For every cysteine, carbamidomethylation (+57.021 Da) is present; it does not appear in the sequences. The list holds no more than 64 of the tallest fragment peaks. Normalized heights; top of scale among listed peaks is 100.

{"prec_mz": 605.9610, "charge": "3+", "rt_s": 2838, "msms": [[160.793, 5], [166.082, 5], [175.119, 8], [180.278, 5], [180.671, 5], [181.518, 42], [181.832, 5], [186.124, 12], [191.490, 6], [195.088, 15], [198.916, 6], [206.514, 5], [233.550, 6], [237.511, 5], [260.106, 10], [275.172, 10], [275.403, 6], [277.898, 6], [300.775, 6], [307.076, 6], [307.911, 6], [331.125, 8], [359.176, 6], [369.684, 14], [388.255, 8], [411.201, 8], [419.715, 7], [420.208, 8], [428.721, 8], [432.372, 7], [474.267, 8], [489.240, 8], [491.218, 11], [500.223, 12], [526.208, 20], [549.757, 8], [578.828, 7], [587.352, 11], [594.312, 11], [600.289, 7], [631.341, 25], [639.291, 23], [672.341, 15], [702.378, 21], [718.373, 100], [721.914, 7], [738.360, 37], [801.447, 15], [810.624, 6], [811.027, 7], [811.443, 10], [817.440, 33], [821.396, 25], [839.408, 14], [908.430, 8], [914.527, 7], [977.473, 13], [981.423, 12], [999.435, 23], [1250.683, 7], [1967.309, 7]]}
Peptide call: DCIHLVTCVSNELQK
How sure: confident, 99%
Modifications: only the fixed ones | Explained intensity: 57% | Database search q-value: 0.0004 | Organism: Chlamydomonas reinhardtii | Measured neutral mass: 1814.861 Da
What each peak is:
| m/z | ion |
|---|---|
| 260.106 | internal-CV |
| 275.172 | y2 |
| 331.125 | internal-SNE |
| 369.684 | b6(2+) |
| 388.255 | y3 |
| 411.201 | b7-H2O(2+) |
| 420.208 | b7(2+) |
| 489.240 | y8(2+) |
| 491.218 | b8-H2O(2+) |
| 500.223 | b8(2+) |
| 526.208 | b4 |
| 549.757 | b9(2+) |
| 600.289 | p-NH3(3+) |
| 631.341 | y5 |
| 639.291 | b5 |
| 718.373 | y6 |
| 738.360 | b6 |
| 817.440 | y7 |
| 821.396 | b7-H2O |
| 839.408 | b7 |
| 977.473 | y8 |
| 981.423 | b8-H2O |
| 999.435 | b8 |

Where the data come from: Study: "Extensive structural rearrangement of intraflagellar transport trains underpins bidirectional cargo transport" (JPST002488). Species: Chlamydomonas reinhardtii. Sample details: strain: CC-4422 (dhc1b-3, mt+); genotype: dhc1b-3 temperature-sensitive dynein-2 heavy chain mutant; material: cilia; treatment: 34 °C for 10 hours, in situ DSSO cross-linking; medium: Tris-acetate-phosphate (TAP); extract: DSSO cross-linked peptides, size exclusion chromatography fraction; fraction: SEC C4. The proteins had been digested by trypsin. Instrument: Orbitrap Eclipse.